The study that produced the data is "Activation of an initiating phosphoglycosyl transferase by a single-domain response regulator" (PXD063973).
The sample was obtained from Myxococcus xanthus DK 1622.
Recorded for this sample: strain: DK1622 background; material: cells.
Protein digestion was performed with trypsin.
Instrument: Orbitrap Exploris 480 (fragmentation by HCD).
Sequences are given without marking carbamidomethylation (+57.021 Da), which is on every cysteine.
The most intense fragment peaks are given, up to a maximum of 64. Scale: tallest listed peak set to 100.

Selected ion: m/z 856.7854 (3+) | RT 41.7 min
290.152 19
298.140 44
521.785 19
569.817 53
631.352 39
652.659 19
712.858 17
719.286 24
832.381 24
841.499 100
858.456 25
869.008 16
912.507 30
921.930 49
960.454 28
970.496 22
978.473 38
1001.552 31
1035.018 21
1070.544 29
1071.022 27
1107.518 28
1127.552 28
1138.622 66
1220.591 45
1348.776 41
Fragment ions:
- y5, 631.35
- y7, 841.50
- y10, 1138.62
- y10^2+, 569.82
- y12, 1348.78
- b3, 290.15
- b9, 960.45
- b10, 1107.52
- b11, 1220.59
- int PEA, 298.14
Peptide: FAAVPDETEFIPLPEAPLPVRYP
ID confidence: 0.90
PTMs: none
Molecular formula: C123H182N26O34
Calculated mass: 2567.3312 Da
Error: +1.2 ppm
Explained intensity: 53%
Cleavages seen: 7 of 22
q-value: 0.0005
Protein match: Pirin family protein (MXAN_4358, Q1D492)
Location: 286-308
Protein's organism: Myxococcus xanthus
Residues whose order the peaks leave open: F1-A3, V4-E9, P12-L13, P14-A16, P17-L18, P19-P23